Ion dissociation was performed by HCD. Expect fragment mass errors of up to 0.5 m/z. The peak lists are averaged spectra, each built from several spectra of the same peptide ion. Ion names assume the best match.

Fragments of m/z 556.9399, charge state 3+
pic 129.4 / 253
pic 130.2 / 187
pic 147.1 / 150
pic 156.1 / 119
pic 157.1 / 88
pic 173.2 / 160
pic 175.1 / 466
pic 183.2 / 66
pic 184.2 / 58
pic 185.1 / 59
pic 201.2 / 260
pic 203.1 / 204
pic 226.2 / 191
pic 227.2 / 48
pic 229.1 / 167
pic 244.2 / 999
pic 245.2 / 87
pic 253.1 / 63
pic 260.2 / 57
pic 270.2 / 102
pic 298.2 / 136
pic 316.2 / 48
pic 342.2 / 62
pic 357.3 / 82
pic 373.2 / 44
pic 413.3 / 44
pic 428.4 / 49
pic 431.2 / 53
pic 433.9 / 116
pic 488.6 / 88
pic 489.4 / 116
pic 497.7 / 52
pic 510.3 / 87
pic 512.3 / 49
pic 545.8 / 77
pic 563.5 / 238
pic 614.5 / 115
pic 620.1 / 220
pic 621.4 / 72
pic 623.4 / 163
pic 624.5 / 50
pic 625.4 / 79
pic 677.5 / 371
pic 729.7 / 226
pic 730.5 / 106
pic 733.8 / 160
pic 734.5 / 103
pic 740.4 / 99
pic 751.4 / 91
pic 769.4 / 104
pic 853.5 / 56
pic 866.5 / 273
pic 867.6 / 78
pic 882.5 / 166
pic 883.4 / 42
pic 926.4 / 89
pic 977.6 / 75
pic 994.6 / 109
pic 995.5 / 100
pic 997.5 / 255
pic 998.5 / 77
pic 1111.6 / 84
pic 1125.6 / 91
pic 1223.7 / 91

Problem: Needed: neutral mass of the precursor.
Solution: 1667.798 Da; that is (m/z − 1.00728) times 3.

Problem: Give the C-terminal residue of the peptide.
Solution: Lysine (K)

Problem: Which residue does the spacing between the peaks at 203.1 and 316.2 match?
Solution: For a gap of 113.1, the match is leucine or isoleucine (L/I), with residue mass 113.1.

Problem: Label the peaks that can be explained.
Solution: 147.1 [y1 +K], 244.2 [y2 +P], 357.3 [y3 +L], 428.4 [y4 +A], 614.5 [y5 +W], 866.5 [y7 +HD], 433.9 [y7 2+], 994.6 [y8 +Q], 497.7 [y8 2+], 1125.6 [y9 +M], 563.5 [y9 2+], 620.1 [y10 2+ +I], 677.5 [y11 2+ +D], 733.8 [y12 2+ +L], 203.1 [b2 +DS], 316.2 [b3 +L], 431.2 [b4 +D], 621.4 [b10 2+], 130.2 [y1-NH3], 226.2 [y2-H2O], 977.6 [y8-NH3], 185.1 [b2-H2O], 298.2 [b3-H2O], 413.3 [b4-H2O], 175.1 [a2], 867.6 [y7 isotope]

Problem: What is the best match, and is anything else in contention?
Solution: DSLDIMQHDWALPK
Assignment confidence: secure, 99%

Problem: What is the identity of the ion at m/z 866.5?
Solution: m/z 866.5 = y7; the last 7 residues (HDWALPK), charge 1+.